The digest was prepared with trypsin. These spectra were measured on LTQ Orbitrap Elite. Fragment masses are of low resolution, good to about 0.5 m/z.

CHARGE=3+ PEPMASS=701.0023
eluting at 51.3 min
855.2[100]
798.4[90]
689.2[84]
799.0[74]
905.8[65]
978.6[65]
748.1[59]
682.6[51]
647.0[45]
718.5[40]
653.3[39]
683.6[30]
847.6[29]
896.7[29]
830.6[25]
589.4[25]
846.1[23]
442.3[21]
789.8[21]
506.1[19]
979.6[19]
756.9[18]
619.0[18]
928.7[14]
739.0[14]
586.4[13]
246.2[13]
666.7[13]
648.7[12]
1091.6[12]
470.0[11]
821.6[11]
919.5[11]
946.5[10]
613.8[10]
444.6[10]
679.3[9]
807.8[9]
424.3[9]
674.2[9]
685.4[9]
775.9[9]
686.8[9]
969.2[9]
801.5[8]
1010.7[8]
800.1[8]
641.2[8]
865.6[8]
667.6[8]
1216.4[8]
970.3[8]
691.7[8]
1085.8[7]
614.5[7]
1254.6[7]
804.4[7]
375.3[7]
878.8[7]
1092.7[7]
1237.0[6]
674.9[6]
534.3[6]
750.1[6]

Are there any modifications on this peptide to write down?
Modifications to report: none.

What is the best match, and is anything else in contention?
1) GSFTLTMHTDYEEFPVVK - 99%

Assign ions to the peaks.
246.2 -> y2, 442.3 -> y4, 589.4 -> y5, 718.5 -> y6, 847.6 -> y7, 613.8 -> y10^2, 682.6 -> y11^2, 748.1 -> y12^2, 798.4 -> y13^2, 855.2 -> y14^2, 905.8 -> y15^2, 653.3 -> y16^3, 1091.6 -> b10, 1254.6 -> b11, 756.9 -> b13^2, 830.6 -> b14^2, 878.8 -> b15^2, 928.7 -> b16^2, 739.0 -> y12-H2O^2, 846.1 -> y14-H2O^2, 375.3 -> b4-H2O, 619.0 -> b11-H2O^2, 821.6 -> b14-H2O^2, 919.5 -> b16-H2O^2, 969.2 -> b17-H2O^2, 424.3 -> y4-H2O or y7^2, 1092.7 -> b10 13C

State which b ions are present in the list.
b10, b11, b13, b14, b15 and b16.

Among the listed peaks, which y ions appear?
y2, y4, y5, y6, y7, y10, y11, y12, y13, y14, y15 and y16.

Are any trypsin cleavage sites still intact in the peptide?
No, none.

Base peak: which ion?
The annotation at m/z 855.2 is y14^2, which stands for the last 14 residues (LTMHTDYEEFPVVK), charge 2+.